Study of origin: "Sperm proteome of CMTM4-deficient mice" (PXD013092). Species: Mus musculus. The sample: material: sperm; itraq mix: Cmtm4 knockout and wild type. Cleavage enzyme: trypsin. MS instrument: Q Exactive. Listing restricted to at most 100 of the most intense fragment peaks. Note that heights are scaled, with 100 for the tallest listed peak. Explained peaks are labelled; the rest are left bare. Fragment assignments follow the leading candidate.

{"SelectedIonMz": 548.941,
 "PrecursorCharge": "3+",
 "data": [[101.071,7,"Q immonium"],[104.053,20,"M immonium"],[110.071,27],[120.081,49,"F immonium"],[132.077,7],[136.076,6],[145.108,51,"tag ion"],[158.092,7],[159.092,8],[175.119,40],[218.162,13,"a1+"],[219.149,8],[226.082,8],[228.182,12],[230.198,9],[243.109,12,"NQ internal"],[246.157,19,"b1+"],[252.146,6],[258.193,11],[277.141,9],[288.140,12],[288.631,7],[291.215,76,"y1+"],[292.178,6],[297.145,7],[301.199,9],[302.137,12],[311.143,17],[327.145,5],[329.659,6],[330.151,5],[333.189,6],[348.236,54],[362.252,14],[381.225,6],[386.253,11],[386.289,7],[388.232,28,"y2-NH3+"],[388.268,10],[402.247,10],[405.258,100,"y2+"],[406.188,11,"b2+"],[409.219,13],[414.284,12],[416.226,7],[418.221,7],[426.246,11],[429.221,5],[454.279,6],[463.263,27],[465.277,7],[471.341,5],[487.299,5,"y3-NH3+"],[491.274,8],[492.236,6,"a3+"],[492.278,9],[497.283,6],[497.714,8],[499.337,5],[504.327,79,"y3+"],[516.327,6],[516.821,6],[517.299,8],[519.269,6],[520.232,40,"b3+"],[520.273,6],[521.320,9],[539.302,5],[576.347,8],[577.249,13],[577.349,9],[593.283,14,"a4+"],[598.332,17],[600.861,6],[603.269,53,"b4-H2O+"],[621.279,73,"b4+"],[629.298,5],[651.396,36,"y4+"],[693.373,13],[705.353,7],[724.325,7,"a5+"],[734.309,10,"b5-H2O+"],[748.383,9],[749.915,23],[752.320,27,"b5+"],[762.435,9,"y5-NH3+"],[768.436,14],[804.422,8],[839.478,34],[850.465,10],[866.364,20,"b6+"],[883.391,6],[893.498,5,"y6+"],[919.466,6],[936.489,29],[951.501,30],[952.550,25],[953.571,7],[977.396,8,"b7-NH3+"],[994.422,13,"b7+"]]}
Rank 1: (itraq4)-TC(cam)NTMNQFVNK(itraq4) (confidence 99%)
Elemental formula: C63[13C]6H113N19[15N]2O21S2
Bond coverage: 10 of 10
Protein: COP9 signalosome complex subunit 6 (Cops6, O88545)
Protein positions: 295-305
Stretches of unproven order: none